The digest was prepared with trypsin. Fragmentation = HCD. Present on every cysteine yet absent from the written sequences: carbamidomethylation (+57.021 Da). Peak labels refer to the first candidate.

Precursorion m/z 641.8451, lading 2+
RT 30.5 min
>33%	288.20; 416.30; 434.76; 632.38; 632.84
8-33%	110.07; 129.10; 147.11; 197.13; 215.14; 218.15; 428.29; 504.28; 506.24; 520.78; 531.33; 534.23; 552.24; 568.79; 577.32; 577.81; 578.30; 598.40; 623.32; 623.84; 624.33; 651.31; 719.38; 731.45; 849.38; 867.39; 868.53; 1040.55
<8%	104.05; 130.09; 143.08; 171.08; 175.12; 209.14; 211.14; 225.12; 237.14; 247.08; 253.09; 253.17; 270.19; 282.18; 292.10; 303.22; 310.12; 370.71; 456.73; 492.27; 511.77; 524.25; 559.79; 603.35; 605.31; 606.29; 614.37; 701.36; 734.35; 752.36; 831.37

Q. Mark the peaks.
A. y1 (147.11) | y2 (303.22) | y3 (416.30) | y4 (531.33) | y5 (632.38) | y6 (731.45) | y7++ (434.76) | y8++ (492.27) | y9 (1040.55) | y9++ (520.78) | y10++ (577.32) | b5 (552.24) | b6 (651.31) | b7 (752.36) | b8 (867.39) | b10++ (568.79) | y1-H2O (129.10) | y1-NH3 (130.09) | y5-H2O (614.37) | y9-H2O++ (511.77) | b2-H2O (225.12) | b5-H2O (534.23) | b7-H2O (734.35) | b8-H2O (849.38) | b10-H2O++ (559.79) | a2 (215.14) | a5 (524.25) | a6 (623.32) | prec-H2O++ (632.84) | int HV-CO (209.14) | int HV (237.14) | int DH (253.09) | int LR (270.19) | int GDH (310.12) | immonium H (110.07)

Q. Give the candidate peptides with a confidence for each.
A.
1. ELGDHVTN(deam)LRK (confidence 99%)

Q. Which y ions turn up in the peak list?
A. y1, y2, y3, y4, y5, y6, y7, y8, y9 and y10.